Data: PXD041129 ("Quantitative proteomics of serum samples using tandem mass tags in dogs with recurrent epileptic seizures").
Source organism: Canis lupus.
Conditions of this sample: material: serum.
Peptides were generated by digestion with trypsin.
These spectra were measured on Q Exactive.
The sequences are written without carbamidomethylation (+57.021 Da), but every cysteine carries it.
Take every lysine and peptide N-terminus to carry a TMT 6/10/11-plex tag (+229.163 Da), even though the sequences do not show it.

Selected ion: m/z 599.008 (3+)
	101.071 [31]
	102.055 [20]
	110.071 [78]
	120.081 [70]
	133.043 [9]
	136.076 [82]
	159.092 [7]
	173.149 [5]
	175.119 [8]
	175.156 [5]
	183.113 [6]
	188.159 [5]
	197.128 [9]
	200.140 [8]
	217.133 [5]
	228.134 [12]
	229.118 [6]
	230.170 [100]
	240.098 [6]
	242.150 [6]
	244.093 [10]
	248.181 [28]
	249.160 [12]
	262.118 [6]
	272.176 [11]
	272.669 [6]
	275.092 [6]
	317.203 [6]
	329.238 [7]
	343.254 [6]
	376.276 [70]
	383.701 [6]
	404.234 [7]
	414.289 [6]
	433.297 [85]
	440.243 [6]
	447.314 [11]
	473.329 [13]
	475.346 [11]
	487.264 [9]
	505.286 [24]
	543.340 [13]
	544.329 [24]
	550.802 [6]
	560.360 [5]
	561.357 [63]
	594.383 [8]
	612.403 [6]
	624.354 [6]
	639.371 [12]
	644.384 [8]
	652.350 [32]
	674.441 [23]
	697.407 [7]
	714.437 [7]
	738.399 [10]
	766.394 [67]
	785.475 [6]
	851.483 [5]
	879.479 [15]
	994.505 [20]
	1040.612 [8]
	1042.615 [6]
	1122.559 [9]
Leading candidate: SSTFNLNQLQGK
Conf.: very high, 99%
PTMs: only the fixed ones; Elemental formula: C73[13C]8H133N19[15N]2O24; Calculated mass: 1794.0041 Da; Backbone bonds with an ion: 10 of 11; Measured neutral mass: 1794.002 Da; Residues whose order the peaks leave open: N7-Q8
Interpreted peaks:
101.07: Imm-Q
120.08: Imm-F
200.14: int(NL-CO)
228.13: int(NL)
230.17: whole tag
242.15: int(QL)
262.12: int(FN)
272.67: y3-NH3++
317.20: b1
376.28: y1
404.23: b2
433.30: y2
505.29: b3
544.33: y3-NH3
561.36: y3
624.35: a4
652.35: b4
674.44: y4
738.40: a5
766.39: b5
785.48: y5-NH3
851.48: a6
879.48: b6